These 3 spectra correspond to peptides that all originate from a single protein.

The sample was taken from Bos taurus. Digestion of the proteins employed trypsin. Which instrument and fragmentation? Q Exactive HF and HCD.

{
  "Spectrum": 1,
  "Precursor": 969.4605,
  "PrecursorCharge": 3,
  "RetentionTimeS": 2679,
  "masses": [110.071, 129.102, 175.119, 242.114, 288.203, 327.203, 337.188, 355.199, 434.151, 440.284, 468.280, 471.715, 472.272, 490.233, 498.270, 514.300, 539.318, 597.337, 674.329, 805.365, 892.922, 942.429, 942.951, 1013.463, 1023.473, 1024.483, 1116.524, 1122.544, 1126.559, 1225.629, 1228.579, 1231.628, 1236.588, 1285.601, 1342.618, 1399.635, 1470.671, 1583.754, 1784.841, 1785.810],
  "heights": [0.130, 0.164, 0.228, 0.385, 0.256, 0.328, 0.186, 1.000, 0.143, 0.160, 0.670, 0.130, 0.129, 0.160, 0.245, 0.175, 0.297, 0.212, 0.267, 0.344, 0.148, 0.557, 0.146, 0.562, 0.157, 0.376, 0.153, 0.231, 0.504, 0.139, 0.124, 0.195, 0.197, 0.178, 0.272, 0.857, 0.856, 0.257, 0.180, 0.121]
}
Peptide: KIC(+57.02)C(+57.02)IGAGYVGGPTC(+57.02)SVIAHMC(+57.02)PEIR
Confidence in the match: near certain, 99%
Peak annotations: 110.071 (Imm-H) | 175.119 (y1) | 288.203 (y2) | 434.151 (int(IC(+57.02)C(+57.02))) | 471.715 (y7^2) | 514.300 (y4) | 674.329 (y5) | 805.365 (y6) | 892.922 (y16^2) | 942.429 (y7) | 1013.463 (y8) | 1023.473 (b9) | 1116.524 (y21^2) | 1122.544 (b10) | 1126.559 (y9) | 1225.629 (y10) | 1236.588 (b12) | 1784.841 (y16)

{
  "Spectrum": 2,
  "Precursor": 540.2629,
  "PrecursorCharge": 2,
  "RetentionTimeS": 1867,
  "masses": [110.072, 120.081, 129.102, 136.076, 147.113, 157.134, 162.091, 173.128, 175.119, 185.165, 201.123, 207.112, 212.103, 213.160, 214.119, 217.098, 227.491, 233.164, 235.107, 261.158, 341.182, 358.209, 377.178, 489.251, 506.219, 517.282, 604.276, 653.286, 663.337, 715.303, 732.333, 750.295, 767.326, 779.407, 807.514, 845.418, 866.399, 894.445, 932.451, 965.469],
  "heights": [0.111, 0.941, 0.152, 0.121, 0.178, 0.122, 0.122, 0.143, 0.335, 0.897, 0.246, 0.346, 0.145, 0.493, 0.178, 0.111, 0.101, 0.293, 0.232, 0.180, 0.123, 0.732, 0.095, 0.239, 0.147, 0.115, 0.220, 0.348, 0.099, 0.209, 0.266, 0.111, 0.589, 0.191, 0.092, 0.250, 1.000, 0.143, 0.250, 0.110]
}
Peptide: FSLQDMPNK
Confidence in the match: near certain, 99%
Peak annotations: 120.081 (Imm-F) | 129.102 (y1-18) | 147.113 (y1) | 207.112 (a2) | 217.098 (b2-18) | 235.107 (b2) | 261.158 (y2) | 341.182 (y3-17) | 358.209 (y3) | 489.251 (y4) | 604.276 (y5) | 715.303 (y6-17) | 732.333 (y6) | 845.418 (y7) | 932.451 (y8)

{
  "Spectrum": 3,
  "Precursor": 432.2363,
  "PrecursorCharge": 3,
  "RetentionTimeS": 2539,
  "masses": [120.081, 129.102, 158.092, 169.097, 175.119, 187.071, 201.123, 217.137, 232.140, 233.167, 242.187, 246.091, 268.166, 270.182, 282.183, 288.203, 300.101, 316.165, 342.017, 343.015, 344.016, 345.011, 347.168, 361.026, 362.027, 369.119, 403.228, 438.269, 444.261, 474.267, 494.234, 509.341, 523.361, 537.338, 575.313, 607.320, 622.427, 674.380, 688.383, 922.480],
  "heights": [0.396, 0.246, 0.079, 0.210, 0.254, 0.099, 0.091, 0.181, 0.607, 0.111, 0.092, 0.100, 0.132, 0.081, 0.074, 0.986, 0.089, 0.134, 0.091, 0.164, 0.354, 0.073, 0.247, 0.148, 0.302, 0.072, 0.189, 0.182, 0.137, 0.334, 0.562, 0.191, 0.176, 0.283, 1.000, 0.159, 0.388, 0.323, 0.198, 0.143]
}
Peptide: MLKPAFIFDGR
Confidence in the match: near certain, 99%
Peak annotations: 120.081 (Imm-F) | 158.092 (y1-17) | 175.119 (y1) | 217.137 (a2) | 232.140 (y2) | 316.165 (int(PAF)) | 347.168 (y3) | 444.261 (int(KPAF)) | 494.234 (y4) | 607.320 (y5) | 688.383 (b6) | 922.480 (y8)
Likely co-fragmented peptide: LKLPAVVTADLR/3 at m/z 432.61, with 242.187 (b2) | 288.203 (y2) | 403.228 (y3) | 474.267 (y4) | 523.361 (b5) | 575.313 (y5) | 622.427 (b6) | 674.380 (y6)

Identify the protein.
UDP-glucose 6-dehydrogenase (UGDH, P12378).

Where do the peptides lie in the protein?
KICCIGAGYVGGPTCSVIAHMCPEIR (6-31), MLKPAFIFDGR (432-442), FSLQDMPNK (482-490).

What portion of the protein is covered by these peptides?
Residue count: 46 covered of 494 total (9%).